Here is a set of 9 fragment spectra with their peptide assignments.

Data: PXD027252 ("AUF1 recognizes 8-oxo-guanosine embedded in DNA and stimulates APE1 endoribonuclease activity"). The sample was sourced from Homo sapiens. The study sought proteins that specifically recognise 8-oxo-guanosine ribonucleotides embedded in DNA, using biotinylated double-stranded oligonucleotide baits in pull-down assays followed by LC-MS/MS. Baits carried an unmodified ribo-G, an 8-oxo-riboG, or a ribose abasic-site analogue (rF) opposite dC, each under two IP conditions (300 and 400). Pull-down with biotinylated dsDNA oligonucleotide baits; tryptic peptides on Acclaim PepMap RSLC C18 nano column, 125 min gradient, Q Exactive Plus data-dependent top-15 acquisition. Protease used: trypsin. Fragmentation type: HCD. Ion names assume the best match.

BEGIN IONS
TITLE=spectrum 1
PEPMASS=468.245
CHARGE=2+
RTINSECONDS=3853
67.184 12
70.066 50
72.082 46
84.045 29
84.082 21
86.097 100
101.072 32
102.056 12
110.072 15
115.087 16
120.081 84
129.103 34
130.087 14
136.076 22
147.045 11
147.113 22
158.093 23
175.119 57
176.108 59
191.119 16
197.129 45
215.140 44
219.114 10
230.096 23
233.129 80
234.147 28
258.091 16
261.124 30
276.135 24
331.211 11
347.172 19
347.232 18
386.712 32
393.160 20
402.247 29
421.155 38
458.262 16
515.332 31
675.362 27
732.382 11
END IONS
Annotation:
y1 +R: 175.119
y3 +GV: 331.211
b2 +TL: 215.140
y1-NH3: 158.093
b2-H2O: 197.129
imm. V: 72.082
imm. L/I: 86.097
Shortlist:
1) TLM[Oxidation]GWGVR | probable, 90%
Modifications: oxidation on M3
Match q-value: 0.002

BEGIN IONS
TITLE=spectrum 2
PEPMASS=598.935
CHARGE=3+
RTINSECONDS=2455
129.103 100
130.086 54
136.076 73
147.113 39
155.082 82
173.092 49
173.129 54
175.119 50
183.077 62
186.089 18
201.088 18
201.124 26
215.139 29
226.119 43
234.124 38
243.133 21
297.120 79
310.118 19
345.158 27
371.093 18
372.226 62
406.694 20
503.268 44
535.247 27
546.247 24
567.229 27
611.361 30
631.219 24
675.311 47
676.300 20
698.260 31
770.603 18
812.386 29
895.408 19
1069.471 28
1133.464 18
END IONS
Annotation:
y1 +K: 147.113
y3 +PQ: 372.226
y4 +M: 503.268
y6 +GD: 675.311
y7 +H: 812.386
y7(2+): 406.694
y10 +SSM[Oxidation]: 1133.464
y10(2+): 567.229
b2 +EA: 201.088
y1-H2O: 129.103
y1-NH3: 130.086
y8-CH4SO: 895.408
y10-CH4SO: 1069.471
b2-H2O: 183.077
b3-H2O: 297.120
a2: 173.092
internal TV-CO: 173.129
internal AN: 186.089
internal TV: 201.124
internal PQ: 226.119
internal HGD: 310.118
Shortlist:
1) EANFTVSSM[Oxidation]HGDMPQK | probable, 90%
Modifications: oxidation on M9
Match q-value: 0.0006

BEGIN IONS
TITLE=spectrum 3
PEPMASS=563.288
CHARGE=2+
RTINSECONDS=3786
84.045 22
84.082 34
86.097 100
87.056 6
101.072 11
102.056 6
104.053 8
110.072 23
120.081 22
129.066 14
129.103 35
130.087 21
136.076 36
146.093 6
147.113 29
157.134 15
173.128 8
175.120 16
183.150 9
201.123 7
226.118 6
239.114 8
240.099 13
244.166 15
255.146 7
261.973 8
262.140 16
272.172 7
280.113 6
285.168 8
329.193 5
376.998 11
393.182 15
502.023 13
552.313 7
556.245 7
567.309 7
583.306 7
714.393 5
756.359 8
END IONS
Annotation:
y1 +K: 147.113
y2 +D: 262.140
y3 +M: 393.182
y4 +Y: 556.245
y6 +SL: 756.359
y1-H2O: 129.103
y1-NH3: 130.087
b2-H2O: 239.114
b2-NH3: 240.099
b5-H2O: 552.313
a1: 101.072
internal LS-CO: 173.128
internal LS: 201.123
imm. Q-NH3: 84.045
imm. K-NH3: 84.082
imm. L/I: 86.097
imm. M: 104.053
imm. Y: 136.076
Shortlist:
1) QQLSLYMDK | confident, 99%
Modifications: none
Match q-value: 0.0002

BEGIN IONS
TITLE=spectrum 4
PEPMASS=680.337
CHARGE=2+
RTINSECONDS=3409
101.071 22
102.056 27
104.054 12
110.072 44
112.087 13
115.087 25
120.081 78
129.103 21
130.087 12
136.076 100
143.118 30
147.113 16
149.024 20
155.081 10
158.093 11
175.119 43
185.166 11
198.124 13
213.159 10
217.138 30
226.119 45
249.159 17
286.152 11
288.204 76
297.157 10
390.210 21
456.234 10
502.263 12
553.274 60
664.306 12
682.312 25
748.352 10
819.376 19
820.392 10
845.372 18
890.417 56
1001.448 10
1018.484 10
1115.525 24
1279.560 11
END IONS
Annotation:
y1 +R: 175.119
y2 +I: 288.204
y6: 748.352
y7 +A: 819.376
y8 +A: 890.417
y9 +Q: 1018.484
y10 +P: 1115.525
y1-NH3: 158.093
y9-NH3: 1001.448
a2: 217.138
internal PQA: 297.157
imm. Q: 101.071
imm. E: 102.056
imm. M: 104.054
imm. R-NH3: 112.087
Shortlist:
1) MLPQAATEDDIR | confident, 99%
Modifications: none
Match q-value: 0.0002

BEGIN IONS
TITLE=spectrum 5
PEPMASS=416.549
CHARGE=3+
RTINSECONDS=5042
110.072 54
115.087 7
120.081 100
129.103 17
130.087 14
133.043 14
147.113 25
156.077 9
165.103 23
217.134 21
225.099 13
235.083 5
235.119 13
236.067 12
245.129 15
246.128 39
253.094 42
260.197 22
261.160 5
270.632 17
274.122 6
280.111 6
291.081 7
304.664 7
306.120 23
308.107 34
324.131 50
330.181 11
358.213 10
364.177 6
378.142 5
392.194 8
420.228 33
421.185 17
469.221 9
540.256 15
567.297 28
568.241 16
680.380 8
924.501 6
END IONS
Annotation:
y1 +K: 147.113
y2 +I: 260.197
y3 +C[Carbamidomethyl]: 420.228
y4 +F: 567.297
y5 +L: 680.380
y7 +PF: 924.501
b3 +ADH: 324.131
b4 +P: 421.185
y1-H2O: 129.103
y1-NH3: 130.087
b3-H2O: 306.120
internal PF-CO: 217.134
internal DH-CO: 225.099
internal HP: 235.119
internal PF: 245.129
internal C[Carbamidomethyl]I-CO: 246.128
internal DH: 253.094
internal FL: 261.160
internal C[Carbamidomethyl]I: 274.122
internal FC[Carbamidomethyl]-CO: 280.111
internal FC[Carbamidomethyl]: 308.107
internal PFL: 358.213
imm. H: 110.072
imm. F: 120.081
imm. C(cam): 133.043
Shortlist:
1) ADHPFLFC[Carbamidomethyl]IK | confident, 99%
Modifications: carbamidomethylation on C8
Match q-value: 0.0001

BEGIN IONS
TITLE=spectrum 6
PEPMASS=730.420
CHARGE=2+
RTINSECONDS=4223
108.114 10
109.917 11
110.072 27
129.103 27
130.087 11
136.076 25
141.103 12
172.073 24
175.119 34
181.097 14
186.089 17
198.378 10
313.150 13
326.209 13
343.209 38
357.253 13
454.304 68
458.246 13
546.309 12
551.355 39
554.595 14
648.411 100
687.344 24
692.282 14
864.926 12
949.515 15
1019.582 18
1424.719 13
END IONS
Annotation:
y3 +PIK: 357.253
y4 +P: 454.304
y5 +P: 551.355
y6 +P: 648.411
y11: 1019.582
b2 +GN: 172.073
y1-H2O: 129.103
y1-NH3: 130.087
Shortlist:
1) GNVGIGGSAVPPPPIK | probable, 90%
Modifications: none
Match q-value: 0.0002

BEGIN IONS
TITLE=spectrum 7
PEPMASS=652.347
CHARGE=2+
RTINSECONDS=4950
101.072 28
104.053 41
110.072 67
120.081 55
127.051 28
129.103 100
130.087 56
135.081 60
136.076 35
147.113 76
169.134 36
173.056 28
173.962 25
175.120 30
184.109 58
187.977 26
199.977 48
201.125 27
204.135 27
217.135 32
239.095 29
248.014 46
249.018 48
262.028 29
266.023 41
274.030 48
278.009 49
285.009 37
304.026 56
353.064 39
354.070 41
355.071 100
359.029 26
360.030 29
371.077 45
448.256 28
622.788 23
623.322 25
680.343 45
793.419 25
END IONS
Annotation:
y1 +K: 147.113
y5: 623.322
y6 +G: 680.343
y7 +I: 793.419
y1-H2O: 129.103
y1-NH3: 130.087
a2: 184.109
imm. M: 104.053
Shortlist:
1) NPPTTIGMMTLK | probable, 90%
Modifications: none
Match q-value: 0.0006

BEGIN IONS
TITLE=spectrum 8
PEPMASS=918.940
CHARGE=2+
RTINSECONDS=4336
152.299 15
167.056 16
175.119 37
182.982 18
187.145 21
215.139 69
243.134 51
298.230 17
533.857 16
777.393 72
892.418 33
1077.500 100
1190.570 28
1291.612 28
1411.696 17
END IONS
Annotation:
y1 +R: 175.119
y6: 777.393
y7 +D: 892.418
y9 +GQ: 1077.500
y10 +I: 1190.570
b2 +LE: 243.134
a2: 215.139
Shortlist:
1) LEESSTIGQDQTLMER | probable, 90%
Modifications: none
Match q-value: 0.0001

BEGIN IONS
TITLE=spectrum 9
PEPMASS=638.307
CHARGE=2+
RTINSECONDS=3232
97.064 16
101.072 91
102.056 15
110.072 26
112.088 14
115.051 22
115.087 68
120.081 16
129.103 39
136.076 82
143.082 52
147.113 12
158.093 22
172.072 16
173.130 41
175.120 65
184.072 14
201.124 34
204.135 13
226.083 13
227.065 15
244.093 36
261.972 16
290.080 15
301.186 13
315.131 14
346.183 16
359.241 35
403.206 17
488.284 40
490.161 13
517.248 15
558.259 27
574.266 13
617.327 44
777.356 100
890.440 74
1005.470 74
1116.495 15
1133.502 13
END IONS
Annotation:
y1 +R: 175.120
y3 +AL: 359.241
y4 +E: 488.284
y5 +E: 617.327
y6 +C[Carbamidomethyl]: 777.356
y7 +L: 890.440
y8 +D: 1005.470
b2 +AA: 143.082
y1-NH3: 158.093
y9-NH3: 1116.495
y9-H2O(2+): 558.259
a2: 115.087
internal QD: 244.093
internal C[Carbamidomethyl]E: 290.080
internal AQD: 315.131
internal C[Carbamidomethyl]EEA: 490.161
imm. Q: 101.072
imm. E: 102.056
imm. R-NH3: 112.088
Shortlist:
1) AAQDLC[Carbamidomethyl]EEALR | confident, 99%
Modifications: carbamidomethylation on C6
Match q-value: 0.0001